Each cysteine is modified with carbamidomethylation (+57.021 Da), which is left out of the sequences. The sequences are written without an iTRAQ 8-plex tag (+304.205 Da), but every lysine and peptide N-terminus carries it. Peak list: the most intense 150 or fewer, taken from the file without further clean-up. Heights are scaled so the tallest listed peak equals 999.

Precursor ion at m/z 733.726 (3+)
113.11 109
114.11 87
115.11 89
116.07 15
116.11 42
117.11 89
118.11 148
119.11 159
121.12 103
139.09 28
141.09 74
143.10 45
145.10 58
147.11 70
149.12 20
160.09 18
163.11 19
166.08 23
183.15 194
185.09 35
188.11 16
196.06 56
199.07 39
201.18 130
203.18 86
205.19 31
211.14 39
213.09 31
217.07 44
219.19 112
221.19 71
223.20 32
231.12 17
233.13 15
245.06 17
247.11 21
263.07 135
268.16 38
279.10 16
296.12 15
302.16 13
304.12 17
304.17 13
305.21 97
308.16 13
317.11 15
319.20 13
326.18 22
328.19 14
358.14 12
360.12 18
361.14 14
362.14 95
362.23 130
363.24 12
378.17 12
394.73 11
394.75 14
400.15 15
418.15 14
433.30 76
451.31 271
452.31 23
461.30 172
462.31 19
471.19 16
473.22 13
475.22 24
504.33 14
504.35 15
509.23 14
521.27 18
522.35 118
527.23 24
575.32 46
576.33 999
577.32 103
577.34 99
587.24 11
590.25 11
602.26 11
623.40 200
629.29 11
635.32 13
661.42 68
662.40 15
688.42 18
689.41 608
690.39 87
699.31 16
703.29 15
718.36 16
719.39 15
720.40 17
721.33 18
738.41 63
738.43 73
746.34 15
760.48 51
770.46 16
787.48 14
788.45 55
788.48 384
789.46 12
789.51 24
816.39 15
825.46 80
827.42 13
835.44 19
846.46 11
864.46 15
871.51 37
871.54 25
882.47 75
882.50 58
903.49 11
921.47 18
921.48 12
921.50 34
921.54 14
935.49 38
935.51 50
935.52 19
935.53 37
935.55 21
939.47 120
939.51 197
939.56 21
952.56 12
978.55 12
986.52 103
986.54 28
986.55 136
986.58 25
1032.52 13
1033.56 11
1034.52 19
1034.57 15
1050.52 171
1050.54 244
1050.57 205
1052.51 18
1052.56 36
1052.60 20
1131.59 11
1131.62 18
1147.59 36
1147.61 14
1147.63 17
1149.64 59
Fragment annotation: reporter = 113.11; reporter = 114.11; reporter = 115.11; reporter = 116.11; reporter = 117.11; reporter = 118.11; reporter = 119.11; reporter = 121.12; internal PL-28 = 183.15; internal DP-28 = 185.09; internal PL = 211.14; internal DP = 213.09; internal VM(+15.99) = 247.11; internal M(+15.99)D = 263.07; internal PLG = 268.16; internal VDI = 328.19; internal M(+15.99)DP = 360.12; internal GSDT = 361.14; internal VM(+15.99)D = 362.14; b1 = 362.23; a2 = 433.30; y1 = 451.31; y1+i = 452.31; b2 = 461.30; internal DIVM(+15.99) = 475.22; y2 = 522.35; y9^2 = 575.32; b3 = 576.33; y3 = 623.40; a4 = 661.42; b4 = 689.41; y4-18 = 720.40; y4 = 738.43; b5-18 = 770.46; b5 = 788.48; y5 = 825.46; y6-18 = 864.46; b6-64 = 871.51; y6 = 882.47; y7-18 = 921.50; b6 = 935.52; y7 = 939.51; b7-64 = 986.54; b7-18 = 1032.52; y8-18 = 1034.57; b7 = 1050.54; y8 = 1052.60; y9-18 = 1131.62; b8 = 1147.59; y9 = 1149.64
Interpretation: GVDIVM(+15.99)DPLGGSDTAK
Confidence in the match: secure, 99%
Also possible: nothing close
Calculated mass: 2198.1714 Da
Matched intensity: 62%
Cleavages seen: 15 of 15
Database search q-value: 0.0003
Protein: Synaptic vesicle membrane protein VAT-1 homolog (Vat1, Q62465)
Residues: 269-284
Protein's organism: Mus musculus
Observed mass: 2198.156 Da
Order not shown by the fragments: none

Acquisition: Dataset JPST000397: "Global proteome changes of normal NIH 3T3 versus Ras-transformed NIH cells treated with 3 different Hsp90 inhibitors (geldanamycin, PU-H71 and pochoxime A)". Material from Mus musculus was analysed. Sample details: material: cultured fibroblast cells; time: 24 h treatment; medium: DMEM with 10% fetal bovine serum; mixed in run: normal NIH-3T3 and Ras-transformed NIH-3T3 cells treated with vehicle (DMSO), geldanamycin, PU-H71 or pochoxime A. The sample was digested using trypsin. The instrument in this experiment was TripleTOF 5600.